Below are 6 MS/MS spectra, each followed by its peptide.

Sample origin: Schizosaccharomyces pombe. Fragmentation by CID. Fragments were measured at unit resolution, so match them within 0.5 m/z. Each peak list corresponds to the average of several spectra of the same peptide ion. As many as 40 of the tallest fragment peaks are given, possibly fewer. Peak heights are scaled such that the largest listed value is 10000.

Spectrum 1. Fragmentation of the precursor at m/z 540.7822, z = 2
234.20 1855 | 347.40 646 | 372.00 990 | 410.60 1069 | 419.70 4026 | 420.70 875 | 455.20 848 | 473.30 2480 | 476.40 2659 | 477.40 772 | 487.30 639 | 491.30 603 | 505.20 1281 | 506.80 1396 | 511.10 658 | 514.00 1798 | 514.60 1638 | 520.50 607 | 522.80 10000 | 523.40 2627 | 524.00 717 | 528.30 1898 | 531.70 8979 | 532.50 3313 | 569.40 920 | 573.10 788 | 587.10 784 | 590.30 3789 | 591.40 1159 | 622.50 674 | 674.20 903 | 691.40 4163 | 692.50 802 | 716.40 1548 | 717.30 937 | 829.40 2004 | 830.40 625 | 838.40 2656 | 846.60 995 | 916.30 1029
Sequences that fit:
1. ELFTNELSK [99%]
Marked peaks: 234.20: y2, 347.40: y3, 590.30: y5, 691.40: y6, 838.40: y7, 419.70: y7(2+), 491.30: b4, 473.30: b4-18, 716.40: b6-18, 829.40: b7-18, 476.40: y4 or y8(2+), 531.70: precursor-18(2+), 591.40: y5 M+1, 692.50: y6 M+1

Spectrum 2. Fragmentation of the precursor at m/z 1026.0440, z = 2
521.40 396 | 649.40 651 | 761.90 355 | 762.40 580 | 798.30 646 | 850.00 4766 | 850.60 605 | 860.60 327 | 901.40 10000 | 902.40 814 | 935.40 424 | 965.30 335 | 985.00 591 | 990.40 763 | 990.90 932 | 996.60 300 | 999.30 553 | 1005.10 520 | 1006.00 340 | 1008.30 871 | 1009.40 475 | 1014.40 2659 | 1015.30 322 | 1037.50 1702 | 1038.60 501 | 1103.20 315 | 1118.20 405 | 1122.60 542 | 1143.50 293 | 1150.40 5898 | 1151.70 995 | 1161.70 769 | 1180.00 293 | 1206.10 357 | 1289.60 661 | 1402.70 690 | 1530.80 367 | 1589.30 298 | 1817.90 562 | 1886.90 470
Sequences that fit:
1. E(pyro)AGLPAGALQFIPGDAVEVSK [90%]
Marked peaks: 901.40: y9, 1014.40: y10, 1161.70: y11, 1289.60: y12, 1530.80: y15, 850.00: y17(2+), 521.40: b6, 649.40: b8, 762.40: b9, 1037.50: b11, 1150.40: b12, 1817.90: b19, 996.60: y10-18, 1143.50: y11-18, 1886.90: b20-18, 1122.60: a12, 902.40: y9 M+1, 1015.30: y10 M+1, 1038.60: b11 M+1

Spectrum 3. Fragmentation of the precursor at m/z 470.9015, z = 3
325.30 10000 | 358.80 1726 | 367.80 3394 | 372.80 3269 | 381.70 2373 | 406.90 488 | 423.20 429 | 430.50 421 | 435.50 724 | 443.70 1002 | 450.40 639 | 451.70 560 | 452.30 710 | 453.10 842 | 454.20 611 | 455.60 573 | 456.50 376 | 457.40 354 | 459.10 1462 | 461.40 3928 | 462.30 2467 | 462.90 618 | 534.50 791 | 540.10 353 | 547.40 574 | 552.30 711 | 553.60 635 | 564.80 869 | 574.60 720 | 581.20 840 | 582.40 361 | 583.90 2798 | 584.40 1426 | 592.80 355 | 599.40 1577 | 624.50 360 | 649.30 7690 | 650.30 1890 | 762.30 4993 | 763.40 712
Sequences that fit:
1. DERPTYPEYLK [99%]
Marked peaks: 423.20: y3, 552.30: y4, 649.30: y5, 325.30: y5(2+), 406.90: y6(2+), 583.90: y9(2+), 599.40: b5, 762.30: b6, 381.70: b6(2+), 581.20: b5-18, 372.80: b6-18(2+), 650.30: y5 M+1, 763.40: b6 M+1

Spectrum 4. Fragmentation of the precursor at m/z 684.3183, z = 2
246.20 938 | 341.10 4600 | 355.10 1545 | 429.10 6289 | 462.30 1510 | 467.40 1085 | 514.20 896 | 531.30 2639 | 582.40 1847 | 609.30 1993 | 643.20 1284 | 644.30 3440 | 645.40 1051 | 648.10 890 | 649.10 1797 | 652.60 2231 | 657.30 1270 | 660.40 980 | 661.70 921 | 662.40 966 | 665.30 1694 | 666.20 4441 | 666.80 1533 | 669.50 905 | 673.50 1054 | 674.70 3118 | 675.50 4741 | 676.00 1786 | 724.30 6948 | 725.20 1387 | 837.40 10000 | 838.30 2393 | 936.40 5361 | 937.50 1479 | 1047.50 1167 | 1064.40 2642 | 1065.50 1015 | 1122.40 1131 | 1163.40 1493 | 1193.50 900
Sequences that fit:
1. GM(ox)VQVLDM(ox)SEAR [99%]
Marked peaks: 246.20: y2, 462.30: y4, 609.30: y5, 724.30: y6, 837.40: y7, 936.40: y8, 1064.40: y9, 582.40: y10(2+), 531.30: b5, 644.30: b6, 1122.40: b10, 1193.50: b11, 1047.50: y9-17, 514.20: b5-17, 675.50: precursor-18(2+), 645.40: b6 M+1, 725.20: y6 M+1, 838.30: y7 M+1, 937.50: y8 M+1, 1065.50: y9 M+1

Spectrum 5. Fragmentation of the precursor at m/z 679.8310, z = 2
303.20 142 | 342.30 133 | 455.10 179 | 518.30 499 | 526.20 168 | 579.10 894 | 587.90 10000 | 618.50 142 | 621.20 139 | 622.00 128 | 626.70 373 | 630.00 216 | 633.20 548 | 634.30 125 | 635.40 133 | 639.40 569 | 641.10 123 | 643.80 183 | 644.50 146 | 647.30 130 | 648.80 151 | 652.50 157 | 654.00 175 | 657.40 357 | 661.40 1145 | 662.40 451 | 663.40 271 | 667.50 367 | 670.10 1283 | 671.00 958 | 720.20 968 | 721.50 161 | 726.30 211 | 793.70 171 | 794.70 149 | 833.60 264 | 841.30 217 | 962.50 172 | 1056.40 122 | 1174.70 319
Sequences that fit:
1. ALPDELSDSQQR [99%]
Marked peaks: 518.30: y4, 633.20: y5, 720.20: y6, 833.60: y7, 1174.70: y10, 587.90: y10(2+), 639.40: b6, 726.30: b7, 841.30: b8, 579.10: y10-18(2+), 634.30: y5 M+1

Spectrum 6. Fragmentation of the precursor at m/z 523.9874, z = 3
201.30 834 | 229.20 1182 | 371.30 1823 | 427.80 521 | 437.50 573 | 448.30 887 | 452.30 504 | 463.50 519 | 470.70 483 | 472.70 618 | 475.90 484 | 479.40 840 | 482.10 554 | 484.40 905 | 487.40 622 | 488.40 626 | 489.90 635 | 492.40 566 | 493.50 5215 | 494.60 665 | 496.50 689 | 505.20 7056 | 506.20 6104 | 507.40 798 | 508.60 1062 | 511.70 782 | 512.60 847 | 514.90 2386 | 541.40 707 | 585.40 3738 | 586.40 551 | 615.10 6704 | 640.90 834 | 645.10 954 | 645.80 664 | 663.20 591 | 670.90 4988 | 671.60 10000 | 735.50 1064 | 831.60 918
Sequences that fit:
1. DLLFQVLRPSLLR [99%]
Marked peaks: 488.40: y4, 585.40: y5, 371.30: y6(2+), 427.80: y7(2+), 541.40: y9(2+), 615.10: y10(2+), 671.60: y11(2+), 448.30: y11(3+), 229.20: b2, 493.50: b8(2+), 484.40: b8-18(2+), 201.30: y3(2+) or a2, 586.40: y5 M+1